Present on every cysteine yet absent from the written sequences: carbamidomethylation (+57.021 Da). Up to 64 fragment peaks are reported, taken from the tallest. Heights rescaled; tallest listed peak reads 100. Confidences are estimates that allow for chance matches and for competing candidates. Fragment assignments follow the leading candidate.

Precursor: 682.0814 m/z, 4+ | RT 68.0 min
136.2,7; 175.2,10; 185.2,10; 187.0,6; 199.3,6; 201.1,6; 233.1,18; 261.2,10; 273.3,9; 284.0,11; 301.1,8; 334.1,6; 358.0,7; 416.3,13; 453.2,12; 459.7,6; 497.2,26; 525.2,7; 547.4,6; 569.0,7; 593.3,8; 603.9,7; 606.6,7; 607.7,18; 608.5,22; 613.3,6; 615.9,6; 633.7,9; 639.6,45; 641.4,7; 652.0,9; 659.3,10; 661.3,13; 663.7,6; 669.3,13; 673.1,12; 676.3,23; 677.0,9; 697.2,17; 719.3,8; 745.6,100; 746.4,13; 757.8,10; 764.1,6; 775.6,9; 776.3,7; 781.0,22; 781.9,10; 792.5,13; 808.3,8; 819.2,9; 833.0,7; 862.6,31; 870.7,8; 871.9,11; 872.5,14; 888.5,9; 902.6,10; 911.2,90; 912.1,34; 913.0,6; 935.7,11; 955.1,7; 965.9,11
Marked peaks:
745.6 → y13 2+
911.2 → y16 2+
639.6 → y11 2+ or y17-H2O 3+
862.6 → y15 2+
781.0 → y14 2+
697.2 → y12 2+
792.5 → b7
416.3 → y3
284.0 → b2-NH3
175.2 → y1
273.3 → a2
301.1 → b2
358.0 → b3
136.2 → imm Y
Candidates:
- NWGYDGVLPYAPDSAYGRPDDLKR [99%]
PTMs: none
Elemental formula: C123H177N33O38
Mass error: +1.2 ppm
Backbone bonds with an ion: 10 of 23
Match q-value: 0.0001
Order taken from the database: N1-W2, Y4-V7, D13-D21, L22-K23

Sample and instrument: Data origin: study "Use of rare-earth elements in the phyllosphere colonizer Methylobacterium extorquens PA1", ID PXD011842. The sample comes from Methylorubrum extorquens PA1. Sample details: strain: PA1; material: bacterial cells; setting: in planta (Arabidopsis thaliana phyllosphere). Digested with trypsin. Spectra from Orbitrap Fusion, fragmentation method HCD. Low-resolution MS/MS; allow 0.5 m/z on fragment masses.